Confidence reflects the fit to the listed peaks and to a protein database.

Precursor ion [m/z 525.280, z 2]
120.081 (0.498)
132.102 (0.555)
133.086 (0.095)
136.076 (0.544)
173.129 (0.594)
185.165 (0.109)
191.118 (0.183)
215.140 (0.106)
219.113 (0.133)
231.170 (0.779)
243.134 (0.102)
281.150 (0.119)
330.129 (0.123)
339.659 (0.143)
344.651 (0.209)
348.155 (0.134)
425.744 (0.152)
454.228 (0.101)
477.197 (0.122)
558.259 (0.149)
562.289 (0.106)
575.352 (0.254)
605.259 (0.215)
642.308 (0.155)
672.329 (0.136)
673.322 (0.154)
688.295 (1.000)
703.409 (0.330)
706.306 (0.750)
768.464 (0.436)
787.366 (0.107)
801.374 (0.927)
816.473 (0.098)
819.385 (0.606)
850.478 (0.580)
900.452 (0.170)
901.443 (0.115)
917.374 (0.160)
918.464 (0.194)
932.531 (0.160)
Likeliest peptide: FAEEQTLVL, secure
Mods: none
Calculated mass: 1048.5441 Da
Matched intensity: 56%
Protein match: Unconventional myosin-Ie (MYO1E, Q12965)
Position in protein: 268-276
Order not fixed by the main ion series: F1-A2
Peak identities: 132.102 y1 | 231.170 y2 | 219.113 b2 | 348.155 b3 | 477.197 b4 | 605.259 b5 | 706.306 b6 | 819.385 b7 | 918.464 b8 | 688.295 b6-H2O | 801.374 b7-H2O | 900.452 b8-H2O | 191.118 a2 | 215.140 TL internal | 330.129 AEE internal | 120.081 imm(F)

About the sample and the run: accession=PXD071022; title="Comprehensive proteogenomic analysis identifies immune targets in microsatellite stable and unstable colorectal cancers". The sample analysed here came from Homo sapiens. The sample: material: primary tumor tissue (rectum); clinical group: rectum adenocarcinoma; extract: HLA class I peptides (W6/32 immunoprecipitation). Take into account that no protease digestion was applied to these peptides. Instrument | Orbitrap Ascend.